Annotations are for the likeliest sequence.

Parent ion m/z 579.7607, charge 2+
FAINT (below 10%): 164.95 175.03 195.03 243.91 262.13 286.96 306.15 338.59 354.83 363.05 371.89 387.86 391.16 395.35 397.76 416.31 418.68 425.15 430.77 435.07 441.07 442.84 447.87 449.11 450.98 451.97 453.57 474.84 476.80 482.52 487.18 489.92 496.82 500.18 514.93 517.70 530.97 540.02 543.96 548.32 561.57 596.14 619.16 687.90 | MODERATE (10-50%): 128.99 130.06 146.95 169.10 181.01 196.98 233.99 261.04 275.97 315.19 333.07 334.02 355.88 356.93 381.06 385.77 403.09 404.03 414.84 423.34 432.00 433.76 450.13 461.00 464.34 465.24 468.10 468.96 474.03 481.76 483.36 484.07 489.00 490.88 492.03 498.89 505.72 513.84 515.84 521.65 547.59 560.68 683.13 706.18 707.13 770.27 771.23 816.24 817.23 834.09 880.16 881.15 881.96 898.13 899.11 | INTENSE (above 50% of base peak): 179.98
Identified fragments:
ion	m/z
y1 +K	146.95
y2 +S	233.99
y3 +M[+15.9949]	381.06
y4 +S	468.10
y5 +Q	596.14
y6 +S	683.13
y7 +S	770.27
b2 +IM[+15.9949]	261.04
y1-H2O	128.99
y3-H2O	363.05
y4-H2O or y8²⁺	450.13
y7+i	771.23
Candidate: IM[+15.9949]QSSQSM[+15.9949]SK
Conf.: confident, 99%
Molecular formula: C44H79N13O19S2
Calculated monoisotopic mass: 1157.5057 Da
Precursor error: +1.0 ppm
Matched intensity: 15%
Bond coverage: 8 of 9
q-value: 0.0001
Neutral mass: 1157.507 Da
Order not fixed by the main ion series: I1-M2

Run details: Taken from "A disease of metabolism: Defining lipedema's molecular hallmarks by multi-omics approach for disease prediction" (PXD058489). This sample is of Homo sapiens origin. The sample was digested using trypsin. The mass spectrometer used for acquisition was Orbitrap Fusion Lumos. Fragment m/z values are accurate only to about 0.5.